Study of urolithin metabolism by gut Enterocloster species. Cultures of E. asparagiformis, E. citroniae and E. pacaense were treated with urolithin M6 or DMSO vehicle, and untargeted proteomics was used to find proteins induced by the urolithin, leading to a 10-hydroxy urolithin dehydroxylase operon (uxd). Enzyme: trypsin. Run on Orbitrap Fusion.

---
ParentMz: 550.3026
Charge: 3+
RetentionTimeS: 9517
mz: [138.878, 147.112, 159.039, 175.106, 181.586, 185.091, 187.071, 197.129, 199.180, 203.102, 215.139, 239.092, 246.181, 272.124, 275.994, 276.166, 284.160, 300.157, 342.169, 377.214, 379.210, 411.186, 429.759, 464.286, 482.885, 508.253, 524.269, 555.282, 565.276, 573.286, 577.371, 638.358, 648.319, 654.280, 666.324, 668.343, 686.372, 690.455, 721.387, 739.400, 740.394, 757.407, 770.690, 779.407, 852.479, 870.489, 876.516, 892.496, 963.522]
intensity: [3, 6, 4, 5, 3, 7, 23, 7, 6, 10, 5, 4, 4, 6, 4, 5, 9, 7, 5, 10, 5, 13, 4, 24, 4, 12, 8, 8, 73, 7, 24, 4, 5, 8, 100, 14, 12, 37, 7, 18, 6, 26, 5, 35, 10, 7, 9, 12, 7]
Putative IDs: {"TTVAEALALITGMTTR": "confident, 99%"}
Chemical formula: C70H125N19O24S; Monoisotopic mass: 1647.8866 Da; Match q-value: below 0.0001; Source protein: Elongation factor G (ABID13_001107, A0A3E2VL23); Protein positions: 23-38; Order not shown by the fragments: V3-A6, T15-R16
Labelled peaks:
175.11	a2
185.09	b2-H2O
197.13	internal IT-H2O
203.10	b2
215.14	internal IT
272.12	internal AEA
276.17	y2
284.16	b3-H2O
300.16	internal VAE
377.21	y3
508.25	y4
555.28	b6-H2O
565.28	y5
573.29	b6
648.32	y6-H2O
666.32	y6
686.37	b7
739.40	b8-H2O
757.41	b8
779.41	y7
852.48	b9-H2O
870.49	b9
892.50	y8
963.52	y9